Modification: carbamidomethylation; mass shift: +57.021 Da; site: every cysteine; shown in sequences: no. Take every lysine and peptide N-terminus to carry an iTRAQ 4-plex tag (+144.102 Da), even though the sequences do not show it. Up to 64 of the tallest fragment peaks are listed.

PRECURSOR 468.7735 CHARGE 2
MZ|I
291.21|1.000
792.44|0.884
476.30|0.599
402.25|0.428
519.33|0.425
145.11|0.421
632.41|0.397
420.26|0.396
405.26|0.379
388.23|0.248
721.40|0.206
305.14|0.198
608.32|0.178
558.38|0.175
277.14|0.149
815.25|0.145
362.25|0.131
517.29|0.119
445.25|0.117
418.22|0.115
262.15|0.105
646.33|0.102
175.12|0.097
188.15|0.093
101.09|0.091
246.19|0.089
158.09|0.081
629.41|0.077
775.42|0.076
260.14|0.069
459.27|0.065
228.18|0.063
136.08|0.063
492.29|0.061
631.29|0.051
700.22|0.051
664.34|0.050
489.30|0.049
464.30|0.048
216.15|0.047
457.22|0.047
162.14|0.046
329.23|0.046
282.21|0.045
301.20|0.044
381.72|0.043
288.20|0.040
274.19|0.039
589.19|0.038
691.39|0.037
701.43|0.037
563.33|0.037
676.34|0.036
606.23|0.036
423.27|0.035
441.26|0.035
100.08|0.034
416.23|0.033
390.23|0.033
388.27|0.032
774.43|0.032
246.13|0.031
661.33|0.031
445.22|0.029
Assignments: y(1)+ +R 175.12; y(4)+ +AQA 445.25; y(5)+ +Y 608.32; y(6)+ +L 721.40; b(1)+ +A 216.15; b(2)+ +L 329.23; b(3)+ +Y 492.29; b(4)+ +A 563.33; b(5)+ +Q 691.39; y(1)-NH3+ 158.09; a(1)+ 188.15; a(3)+ 464.30; imm Y 136.08; whole tag 145.11
Peptide candidates: {"ALYAQAR": "90%"}
Mods: only the fixed ones; Calculated mass: 935.5311 Da; Backbone bonds with an ion: 6 of 6; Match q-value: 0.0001; From protein: Inter-alpha-trypsin inhibitor heavy chain H2 (ITIH2, P19823); Observed mass: 935.532 Da; Order not fixed by the main ion series: none

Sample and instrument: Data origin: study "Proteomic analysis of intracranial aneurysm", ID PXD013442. Species: Homo sapiens. Digestion of the proteins employed trypsin. How were the spectra acquired? On LTQ Orbitrap, using HCD.